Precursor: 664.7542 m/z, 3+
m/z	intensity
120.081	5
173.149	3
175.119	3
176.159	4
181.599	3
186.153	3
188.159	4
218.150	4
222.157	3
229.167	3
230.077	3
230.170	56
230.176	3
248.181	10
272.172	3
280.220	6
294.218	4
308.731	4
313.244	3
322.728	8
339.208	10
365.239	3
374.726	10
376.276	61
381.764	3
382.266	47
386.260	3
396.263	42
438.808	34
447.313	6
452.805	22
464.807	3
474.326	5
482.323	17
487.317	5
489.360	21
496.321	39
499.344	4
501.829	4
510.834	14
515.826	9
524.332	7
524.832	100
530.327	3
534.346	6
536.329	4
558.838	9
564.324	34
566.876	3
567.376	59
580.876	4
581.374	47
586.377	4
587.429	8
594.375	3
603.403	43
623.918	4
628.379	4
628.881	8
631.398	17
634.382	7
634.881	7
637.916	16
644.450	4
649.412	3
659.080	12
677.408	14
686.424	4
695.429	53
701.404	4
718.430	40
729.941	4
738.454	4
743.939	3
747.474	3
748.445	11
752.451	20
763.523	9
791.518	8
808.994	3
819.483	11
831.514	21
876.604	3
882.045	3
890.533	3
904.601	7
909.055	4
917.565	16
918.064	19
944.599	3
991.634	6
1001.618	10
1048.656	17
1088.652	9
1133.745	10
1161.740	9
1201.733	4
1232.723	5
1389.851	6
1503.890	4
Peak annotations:
376.276 y1 +K[+229.1629]
489.360 y2 +I
603.403 y3 +N
718.430 y4 +D
831.514 y5 +L
944.599 y6 +L
1001.618 y7 +G
1088.652 y8 +S
1201.733 y9 +L
587.429 b1 +[+229.1629]-K[+229.1629]
294.218 b1²⁺
644.450 b2 +G
322.728 b2²⁺
791.518 b3 +F
396.263 b3²⁺
904.601 b4 +L
452.805 b4²⁺
991.634 b5 +S
496.321 b5²⁺
1048.656 b6 +G
524.832 b6²⁺
1161.740 b7 +L
581.374 b7²⁺
637.916 b8²⁺ +L
1389.851 b9 +D
695.429 b9²⁺
1503.890 b10 +N
752.451 b10²⁺
808.994 b11²⁺ +I
586.377 y3-NH3
701.404 y4-NH3
487.317 b5-H2O²⁺
515.826 b6-H2O²⁺
686.424 b9-H2O²⁺
743.939 b10-NH3²⁺
763.523 a3
876.604 a4
1133.745 a7
659.080 prec-NH3³⁺
230.077 int. DN
120.081 immonium F
230.170 whole tag
Ranking: {"[+229.1629]-K[+229.1629]GFLSGLLDNIK[+229.1629]": "high"}
PTMs: a TMT 6/10/11-plex tag on the N-terminus, a TMT 6/10/11-plex tag on K1 and a TMT 6/10/11-plex tag on K12
Elemental formula: C84[13C]12H161N18[15N]3O23
Monoisotopic mass: 1991.2388 Da
Precursor error: +1.0 ppm
Explained intensity: 60%
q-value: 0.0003
Protein: Mitochondrial import inner membrane translocase subunit TIM44 (Timm44, O35094)
Taxon: Rattus norvegicus
Precursor neutral mass: 1991.241 Da

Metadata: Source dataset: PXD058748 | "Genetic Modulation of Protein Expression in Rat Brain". The biological source of the sample is Rattus norvegicus. Conditions of this sample: material: whole brain. The protein sample was treated with trypsin for digestion. Recorded with HCD fragmentation (instrument: Orbitrap Fusion).